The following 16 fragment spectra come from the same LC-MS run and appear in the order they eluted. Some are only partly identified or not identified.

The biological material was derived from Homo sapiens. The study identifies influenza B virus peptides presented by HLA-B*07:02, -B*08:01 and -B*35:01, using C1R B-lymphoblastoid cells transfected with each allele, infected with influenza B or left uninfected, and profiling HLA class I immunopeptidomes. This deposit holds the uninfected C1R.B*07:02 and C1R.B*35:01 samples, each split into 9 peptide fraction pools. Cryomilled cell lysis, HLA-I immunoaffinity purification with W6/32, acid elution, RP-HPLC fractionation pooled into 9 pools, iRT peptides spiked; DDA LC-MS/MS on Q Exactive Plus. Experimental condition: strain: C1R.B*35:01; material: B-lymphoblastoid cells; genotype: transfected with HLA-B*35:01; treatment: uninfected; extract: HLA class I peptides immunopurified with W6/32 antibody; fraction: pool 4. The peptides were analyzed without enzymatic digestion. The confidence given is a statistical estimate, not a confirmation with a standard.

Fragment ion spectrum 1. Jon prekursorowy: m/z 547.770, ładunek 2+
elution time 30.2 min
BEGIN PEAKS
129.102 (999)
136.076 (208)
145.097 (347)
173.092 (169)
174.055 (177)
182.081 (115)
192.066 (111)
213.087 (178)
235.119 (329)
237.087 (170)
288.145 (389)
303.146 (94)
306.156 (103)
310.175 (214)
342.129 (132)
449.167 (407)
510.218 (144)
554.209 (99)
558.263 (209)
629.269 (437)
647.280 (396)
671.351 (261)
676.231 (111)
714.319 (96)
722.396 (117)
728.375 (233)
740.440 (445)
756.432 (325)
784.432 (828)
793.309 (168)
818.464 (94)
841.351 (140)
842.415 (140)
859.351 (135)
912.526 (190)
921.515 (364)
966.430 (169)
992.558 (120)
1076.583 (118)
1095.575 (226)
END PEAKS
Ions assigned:
966.43,y8
728.38,b6
842.42,b7
714.32,y6-H2O
136.08,immonium Y
Top candidate: KAYLDHNSF, probable, 90%
Precursor neutral mass: 1093.525 Da
Order not fixed by the main ion series: A2-H6, S8-F9
Likely also present: TANDRILKY (2+, m/z 547.31): b2 173.09, y1 182.08, y2 310.18, b5 558.26, b6 671.35, b7 784.43, b8 912.53, y7 921.52, y8 992.56

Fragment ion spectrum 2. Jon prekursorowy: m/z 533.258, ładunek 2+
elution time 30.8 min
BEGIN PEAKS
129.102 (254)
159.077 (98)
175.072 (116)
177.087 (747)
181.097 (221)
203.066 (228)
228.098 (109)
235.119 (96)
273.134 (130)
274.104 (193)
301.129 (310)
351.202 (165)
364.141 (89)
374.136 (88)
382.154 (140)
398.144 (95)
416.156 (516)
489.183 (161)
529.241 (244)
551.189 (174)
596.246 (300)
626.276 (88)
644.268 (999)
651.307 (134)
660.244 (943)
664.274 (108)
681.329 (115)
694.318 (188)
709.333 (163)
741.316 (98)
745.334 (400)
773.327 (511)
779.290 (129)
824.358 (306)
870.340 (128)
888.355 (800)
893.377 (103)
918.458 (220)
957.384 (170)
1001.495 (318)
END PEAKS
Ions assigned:
351.20,y3
918.46,y8
181.10,b2-CH4SO
651.31,b6-CH4SO
Top candidate: M(ox)PQDQVKGF, uncertain, 60% / HYDPTTGKF, outside chance, 5% / other, outside chance, 35%
The evidence is split between these peptides.
Precursor neutral mass: 1064.501 Da
Likely also present: M(ox)PHYDIDSA (2+, m/z 532.73): y2 177.09, b3 382.15, b5 660.24, b6 773.33, b7 888.36

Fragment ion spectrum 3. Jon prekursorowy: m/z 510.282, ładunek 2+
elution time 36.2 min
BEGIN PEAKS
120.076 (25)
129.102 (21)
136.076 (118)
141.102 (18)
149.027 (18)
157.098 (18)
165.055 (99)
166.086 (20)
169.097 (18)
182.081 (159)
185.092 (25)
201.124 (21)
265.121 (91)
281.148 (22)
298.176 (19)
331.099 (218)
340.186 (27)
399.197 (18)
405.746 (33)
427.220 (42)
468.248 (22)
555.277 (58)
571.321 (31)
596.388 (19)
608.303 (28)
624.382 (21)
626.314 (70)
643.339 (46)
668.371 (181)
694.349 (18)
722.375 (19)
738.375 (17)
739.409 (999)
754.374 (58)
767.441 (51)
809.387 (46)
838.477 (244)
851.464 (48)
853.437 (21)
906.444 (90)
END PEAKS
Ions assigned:
182.08,y1
281.15,y2
738.38,y6
851.46,y7
169.10,b2
624.38,b6
739.41,b7
838.48,b8
141.10,a2
596.39,a6
668.37,internal-PIRSVD
136.08,immonium Y
Top candidate: APIRSVDVY, secure, 99%
Precursor neutral mass: 1018.549 Da
Order not fixed by the main ion series: A1-P2, R4-V6

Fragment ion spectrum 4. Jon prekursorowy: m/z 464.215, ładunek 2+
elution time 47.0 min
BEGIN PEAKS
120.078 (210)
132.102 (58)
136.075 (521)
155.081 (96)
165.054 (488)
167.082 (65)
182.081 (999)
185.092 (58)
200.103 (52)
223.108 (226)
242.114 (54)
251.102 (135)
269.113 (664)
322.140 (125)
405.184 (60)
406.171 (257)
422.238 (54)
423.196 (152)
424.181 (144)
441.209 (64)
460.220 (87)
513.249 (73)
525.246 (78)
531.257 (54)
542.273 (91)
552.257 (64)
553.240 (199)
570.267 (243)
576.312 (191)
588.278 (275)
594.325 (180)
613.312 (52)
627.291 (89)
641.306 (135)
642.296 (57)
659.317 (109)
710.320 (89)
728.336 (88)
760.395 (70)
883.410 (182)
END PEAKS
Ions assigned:
182.08,y1
269.11,y2
200.10,b2
441.21,b5
588.28,b6
659.32,b7
251.10,y2-H2O
322.14,y3-H2O
710.32,y7-H2O
423.20,b5-H2O
424.18,b5-NH3
570.27,b6-H2O
641.31,b7-H2O
155.08,internal-GP
167.08,internal-PS-H2O
185.09,internal-PS
242.11,internal-GPS
136.08,immonium Y
Top candidate: QAGPSFASY, secure, 99%
Precursor neutral mass: 926.415 Da
Order not fixed by the main ion series: Q1-A2, G3-S5

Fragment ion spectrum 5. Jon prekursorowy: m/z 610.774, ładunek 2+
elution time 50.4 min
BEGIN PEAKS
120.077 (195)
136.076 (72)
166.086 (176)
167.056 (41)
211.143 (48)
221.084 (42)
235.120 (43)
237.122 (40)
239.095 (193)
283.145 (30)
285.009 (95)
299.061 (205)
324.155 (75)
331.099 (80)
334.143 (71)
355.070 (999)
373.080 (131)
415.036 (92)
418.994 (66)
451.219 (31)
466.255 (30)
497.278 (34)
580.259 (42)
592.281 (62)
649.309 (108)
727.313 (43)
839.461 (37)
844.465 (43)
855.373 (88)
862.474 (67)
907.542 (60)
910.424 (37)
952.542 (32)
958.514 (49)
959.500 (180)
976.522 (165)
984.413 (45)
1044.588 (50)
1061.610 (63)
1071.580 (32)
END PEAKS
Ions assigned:
166.09,y1
237.12,y2
727.31,b6
855.37,b7
984.41,b8
451.22,b4-H2O
580.26,b5-H2O
Top candidate: EPIEEEQEAF, probable, 90%
Precursor neutral mass: 1219.533 Da
Order not fixed by the main ion series: E1-E6

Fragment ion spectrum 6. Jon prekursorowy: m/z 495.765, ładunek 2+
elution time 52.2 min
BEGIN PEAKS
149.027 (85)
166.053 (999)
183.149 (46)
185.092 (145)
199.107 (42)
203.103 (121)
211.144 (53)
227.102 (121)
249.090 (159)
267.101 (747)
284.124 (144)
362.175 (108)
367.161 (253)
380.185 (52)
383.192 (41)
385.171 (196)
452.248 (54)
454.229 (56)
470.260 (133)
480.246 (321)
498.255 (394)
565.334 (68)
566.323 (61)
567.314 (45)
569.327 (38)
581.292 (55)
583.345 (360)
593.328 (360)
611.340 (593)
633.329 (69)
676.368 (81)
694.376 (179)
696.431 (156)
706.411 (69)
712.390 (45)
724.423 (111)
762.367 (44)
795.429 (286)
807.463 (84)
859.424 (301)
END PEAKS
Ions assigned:
166.05,y1
267.10,y2
380.19,y3
211.14,b2
498.26,b5
611.34,b6
724.42,b7
203.10,y2-CH4SO
249.09,y2-H2O
362.18,y3-H2O
633.33,y6-H2O
762.37,y7-H2O
859.42,y8-H2O
480.25,b5-H2O
593.33,b6-H2O
706.41,b7-H2O
807.46,b8-H2O
183.15,a2
470.26,a5
583.35,a6
696.43,a7
199.11,internal-PE-CO
227.10,internal-PE
284.12,internal-PEG
385.17,internal-PEGT
Top candidate: IPEGTILTM(ox), secure, 99%
Precursor neutral mass: 989.515 Da
Order not fixed by the main ion series: I1-P2, E3-T5

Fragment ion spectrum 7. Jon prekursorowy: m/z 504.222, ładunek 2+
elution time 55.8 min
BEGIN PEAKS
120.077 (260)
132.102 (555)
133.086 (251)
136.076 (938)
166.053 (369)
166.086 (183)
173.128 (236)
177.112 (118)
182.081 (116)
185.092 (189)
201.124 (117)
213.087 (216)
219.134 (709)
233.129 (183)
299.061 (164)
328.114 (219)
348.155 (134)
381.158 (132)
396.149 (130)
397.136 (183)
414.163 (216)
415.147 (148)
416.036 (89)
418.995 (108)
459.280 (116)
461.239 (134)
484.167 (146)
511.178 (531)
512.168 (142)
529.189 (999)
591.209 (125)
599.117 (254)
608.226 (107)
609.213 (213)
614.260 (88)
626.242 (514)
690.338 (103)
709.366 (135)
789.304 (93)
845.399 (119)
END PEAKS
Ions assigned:
132.10,y1
219.13,y2
213.09,b2
328.11,b3
415.15,b4
529.19,b5
626.24,b6
789.30,b7
201.12,y2-H2O
461.24,y4-H2O
397.14,b4-H2O
511.18,b5-H2O
512.17,b5-NH3
608.23,b6-H2O
609.21,b6-NH3
185.09,a2
348.16,internal-PYS
414.16,internal-PDSN
136.08,immonium Y
Top candidate: DPDSNPYSL, secure, 99%
Precursor neutral mass: 1006.429 Da
Order not fixed by the main ion series: D1-P2

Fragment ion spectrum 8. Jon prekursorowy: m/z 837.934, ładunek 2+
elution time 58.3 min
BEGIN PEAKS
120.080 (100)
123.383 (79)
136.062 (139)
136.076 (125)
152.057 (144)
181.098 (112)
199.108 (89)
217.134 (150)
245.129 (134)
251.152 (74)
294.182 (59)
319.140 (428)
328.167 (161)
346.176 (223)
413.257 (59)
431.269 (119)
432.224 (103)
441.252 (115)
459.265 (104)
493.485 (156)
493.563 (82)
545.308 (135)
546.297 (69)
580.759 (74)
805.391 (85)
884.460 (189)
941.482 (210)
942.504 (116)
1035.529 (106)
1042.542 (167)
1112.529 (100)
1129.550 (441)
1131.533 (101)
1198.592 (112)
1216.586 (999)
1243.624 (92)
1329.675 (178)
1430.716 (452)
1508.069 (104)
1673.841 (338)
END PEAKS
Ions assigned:
319.14,y2
432.22,y3
545.31,y4
884.46,y8
941.48,y9
1042.54,y10
1129.55,y11
1216.59,y12
1329.68,y13
1430.72,y14
245.13,b2
346.18,b3
459.27,b4
546.30,b5
1243.62,b13
1198.59,y12-H2O
328.17,b3-H2O
441.25,b4-H2O
1112.53,b12-H2O
217.13,a2
181.10,internal-PT-H2O
199.11,internal-PT
251.15,internal-IH
120.08,immonium F
136.08,immonium Y
Top candidate: FPTISSTGPNGAIIHY, secure, 99%
Precursor neutral mass: 1673.853 Da
Order not fixed by the main ion series: F1-P2, P9-A12, H15-Y16

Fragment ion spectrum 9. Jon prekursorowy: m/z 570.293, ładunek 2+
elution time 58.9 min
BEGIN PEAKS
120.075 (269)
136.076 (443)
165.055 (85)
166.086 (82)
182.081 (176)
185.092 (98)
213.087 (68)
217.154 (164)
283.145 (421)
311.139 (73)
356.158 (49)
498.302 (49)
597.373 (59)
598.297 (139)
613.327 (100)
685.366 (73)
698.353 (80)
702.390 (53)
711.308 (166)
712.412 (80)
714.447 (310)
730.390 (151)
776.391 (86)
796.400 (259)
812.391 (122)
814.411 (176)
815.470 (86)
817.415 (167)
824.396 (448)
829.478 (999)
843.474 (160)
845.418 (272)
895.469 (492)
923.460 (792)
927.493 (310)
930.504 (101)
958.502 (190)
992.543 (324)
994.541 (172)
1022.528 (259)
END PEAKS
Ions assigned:
182.08,y1
685.37,y5
814.41,y6
927.49,y7
213.09,b2
698.35,b6
845.42,b7
958.50,b8
796.40,y6-H2O
185.09,a2
930.50,a8
730.39,internal-PLERSF
136.08,immonium Y
Top candidate: DPLERSFLY, secure, 99%
Precursor neutral mass: 1138.571 Da
Order not fixed by the main ion series: D1-P2, R5-S6
Likely also present: FYDERIVVV (2+, m/z 570.31): y2 217.15, b2 311.14, b5 711.31, y6 714.45, b6 824.40, y7 829.48, b7 923.46, y8 992.54, b8 1022.53

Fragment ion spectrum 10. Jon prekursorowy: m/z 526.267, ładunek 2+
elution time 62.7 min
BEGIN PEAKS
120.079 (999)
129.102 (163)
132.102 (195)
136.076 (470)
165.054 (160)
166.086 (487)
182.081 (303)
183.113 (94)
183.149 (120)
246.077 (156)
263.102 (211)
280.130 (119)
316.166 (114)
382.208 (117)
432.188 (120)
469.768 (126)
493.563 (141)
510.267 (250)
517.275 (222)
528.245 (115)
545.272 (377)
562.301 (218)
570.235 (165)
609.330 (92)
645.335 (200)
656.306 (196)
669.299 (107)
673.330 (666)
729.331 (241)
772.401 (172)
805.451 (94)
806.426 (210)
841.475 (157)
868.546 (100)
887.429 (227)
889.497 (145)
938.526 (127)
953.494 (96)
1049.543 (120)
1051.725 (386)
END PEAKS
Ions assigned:
166.09,y1
280.13,y2
432.19,b4
545.27,b5
673.33,b6
772.40,b7
263.10,y2-NH3
528.25,b5-NH3
656.31,b6-NH3
517.28,a5
645.34,a6
382.21,internal-PNGL
510.27,internal-PNGLQ
120.08,immonium F
136.08,immonium Y
Top candidate: YPNGLQVNF, secure, 99%
Precursor neutral mass: 1050.519 Da
Order not fixed by the main ion series: Y1-G4

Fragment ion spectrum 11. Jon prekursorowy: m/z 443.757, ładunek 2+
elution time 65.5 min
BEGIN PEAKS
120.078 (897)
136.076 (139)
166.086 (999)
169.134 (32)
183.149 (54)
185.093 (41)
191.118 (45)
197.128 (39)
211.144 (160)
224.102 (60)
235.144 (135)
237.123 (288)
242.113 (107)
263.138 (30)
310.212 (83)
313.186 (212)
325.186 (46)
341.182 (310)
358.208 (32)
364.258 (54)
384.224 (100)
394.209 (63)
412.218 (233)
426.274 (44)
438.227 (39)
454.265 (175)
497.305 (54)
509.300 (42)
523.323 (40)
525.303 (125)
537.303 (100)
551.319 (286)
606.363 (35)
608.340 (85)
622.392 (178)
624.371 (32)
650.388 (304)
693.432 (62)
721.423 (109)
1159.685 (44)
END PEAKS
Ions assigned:
166.09,y1
237.12,y2
211.14,b2
310.21,b3
551.32,b6
650.39,b7
721.42,b8
183.15,a2
523.32,a6
622.39,a7
693.43,a8
169.13,internal-PV-CO
185.09,internal-PS
197.13,internal-PV
224.10,internal-PSG-H2O
242.11,internal-PSG
341.18,internal-VPSG
412.22,internal-PSGVA
537.30,internal-PVPSGV
Top candidate: LPVPSGVAF, secure, 99%
Precursor neutral mass: 885.499 Da
Order not fixed by the main ion series: L1-P2, P4-G6

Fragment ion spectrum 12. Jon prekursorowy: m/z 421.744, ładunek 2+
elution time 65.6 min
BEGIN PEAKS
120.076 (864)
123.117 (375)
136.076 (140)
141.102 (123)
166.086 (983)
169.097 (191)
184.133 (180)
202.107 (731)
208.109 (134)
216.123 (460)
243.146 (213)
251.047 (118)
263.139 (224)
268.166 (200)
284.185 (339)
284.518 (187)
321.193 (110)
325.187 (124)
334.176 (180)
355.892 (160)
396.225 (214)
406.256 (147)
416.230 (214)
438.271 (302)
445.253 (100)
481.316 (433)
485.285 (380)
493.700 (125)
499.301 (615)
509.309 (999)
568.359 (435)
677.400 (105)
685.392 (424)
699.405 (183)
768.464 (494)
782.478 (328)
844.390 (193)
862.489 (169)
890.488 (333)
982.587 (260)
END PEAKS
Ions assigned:
166.09,y1
334.18,y3
169.10,b2
268.17,b3
396.23,b5
509.31,b6
677.40,b8
321.19,b4-H2O
141.10,a2
481.32,a6
325.19,internal-PVAG
438.27,internal-PVAGL
Top candidate: APVAGLPAF, secure, 98%
Precursor neutral mass: 841.473 Da
Order not fixed by the main ion series: A1-P2, A4-G5, P7-A8

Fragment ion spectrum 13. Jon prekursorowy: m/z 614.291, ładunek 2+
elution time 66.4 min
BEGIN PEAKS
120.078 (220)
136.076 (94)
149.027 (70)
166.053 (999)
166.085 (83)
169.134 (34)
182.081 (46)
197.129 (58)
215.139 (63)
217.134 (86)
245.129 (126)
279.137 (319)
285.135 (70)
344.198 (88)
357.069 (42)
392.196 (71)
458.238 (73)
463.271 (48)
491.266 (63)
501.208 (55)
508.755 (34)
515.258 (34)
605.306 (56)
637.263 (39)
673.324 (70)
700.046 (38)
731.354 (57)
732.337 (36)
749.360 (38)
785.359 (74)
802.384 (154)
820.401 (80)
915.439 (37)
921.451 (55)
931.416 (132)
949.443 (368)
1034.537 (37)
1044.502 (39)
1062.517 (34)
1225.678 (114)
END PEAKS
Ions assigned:
166.05,y1
279.14,y2
245.13,b2
392.20,b3
491.27,b4
605.31,b5
749.36,b7
820.40,b8
949.44,b9
1062.52,b10
215.14,y2-CH4SO
731.35,b7-H2O
732.34,b7-NH3
802.38,b8-H2O
217.13,a2
463.27,a4
921.45,a9
1034.54,a10
344.20,internal-PFV
458.24,internal-PFVN
515.26,internal-PFVNG
120.08,immonium F
Top candidate: FPFVNGSAEIM(ox), secure, 98%
Precursor neutral mass: 1226.567 Da
Order not fixed by the main ion series: F1-P2, G6-S7

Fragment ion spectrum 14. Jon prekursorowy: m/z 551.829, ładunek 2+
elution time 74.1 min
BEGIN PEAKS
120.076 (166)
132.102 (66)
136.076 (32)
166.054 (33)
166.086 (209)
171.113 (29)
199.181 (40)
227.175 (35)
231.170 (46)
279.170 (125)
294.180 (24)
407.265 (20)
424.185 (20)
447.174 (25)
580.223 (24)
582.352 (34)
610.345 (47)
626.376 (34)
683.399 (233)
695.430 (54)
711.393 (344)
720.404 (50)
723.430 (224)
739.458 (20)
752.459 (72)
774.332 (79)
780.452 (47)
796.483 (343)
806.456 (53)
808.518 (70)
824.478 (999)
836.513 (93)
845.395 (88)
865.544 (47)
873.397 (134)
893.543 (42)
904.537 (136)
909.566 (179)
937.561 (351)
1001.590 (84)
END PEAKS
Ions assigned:
166.09,y1
279.17,y2
904.54,y7
1001.59,y8
711.39,b6
824.48,b7
937.56,b8
171.11,a2
683.40,a6
796.48,a7
909.57,a8
199.18,internal-IL-CO
227.18,internal-IL
610.35,internal-PWRGI
723.43,internal-PWRGIL
Top candidate: TPWRGILLF, secure, 99%
Precursor neutral mass: 1101.643 Da
Order not fixed by the main ion series: W3-I6

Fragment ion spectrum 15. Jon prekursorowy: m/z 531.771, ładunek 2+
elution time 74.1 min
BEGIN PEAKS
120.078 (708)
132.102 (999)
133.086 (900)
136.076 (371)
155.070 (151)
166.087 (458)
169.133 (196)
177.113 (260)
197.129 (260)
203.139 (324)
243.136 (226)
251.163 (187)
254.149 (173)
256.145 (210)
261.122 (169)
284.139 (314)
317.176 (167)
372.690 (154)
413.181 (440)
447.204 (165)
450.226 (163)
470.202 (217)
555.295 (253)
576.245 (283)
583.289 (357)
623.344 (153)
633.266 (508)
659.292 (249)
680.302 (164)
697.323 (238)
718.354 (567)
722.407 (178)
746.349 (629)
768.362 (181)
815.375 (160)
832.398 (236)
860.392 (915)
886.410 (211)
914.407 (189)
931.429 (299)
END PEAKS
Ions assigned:
132.10,y1
203.14,y2
261.12,b2
447.20,b3
576.25,b4
633.27,b5
746.35,b6
860.39,b7
931.43,b8
914.41,b8-NH3
718.35,a6
832.40,a7
413.18,internal-PWE
470.20,internal-PWEG
583.29,internal-PWEGL
136.08,immonium Y
Top candidate: YPWEGLNAL, secure, 99%
Precursor neutral mass: 1061.527 Da
Order not fixed by the main ion series: Y1-P2

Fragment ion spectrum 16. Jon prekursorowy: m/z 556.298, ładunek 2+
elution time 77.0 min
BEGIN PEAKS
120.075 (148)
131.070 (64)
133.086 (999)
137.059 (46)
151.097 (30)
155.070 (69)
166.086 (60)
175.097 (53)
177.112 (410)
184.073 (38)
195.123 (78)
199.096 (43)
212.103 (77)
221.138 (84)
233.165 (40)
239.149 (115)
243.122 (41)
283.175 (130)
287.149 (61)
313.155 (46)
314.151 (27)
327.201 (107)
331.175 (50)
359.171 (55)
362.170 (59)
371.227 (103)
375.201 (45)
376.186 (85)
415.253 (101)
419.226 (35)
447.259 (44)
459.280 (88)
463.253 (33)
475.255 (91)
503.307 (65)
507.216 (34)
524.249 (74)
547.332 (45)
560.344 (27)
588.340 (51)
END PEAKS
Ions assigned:
166.09,y1
313.16,y2
524.25,y4
376.19,b3
475.26,b4
588.34,b5
233.17,a2
447.26,a4
560.34,a5
Top candidate: IFDVLPNFF, probable, 90%
Precursor neutral mass: 1110.581 Da
Order not fixed by the main ion series: I1-D3, P6-N7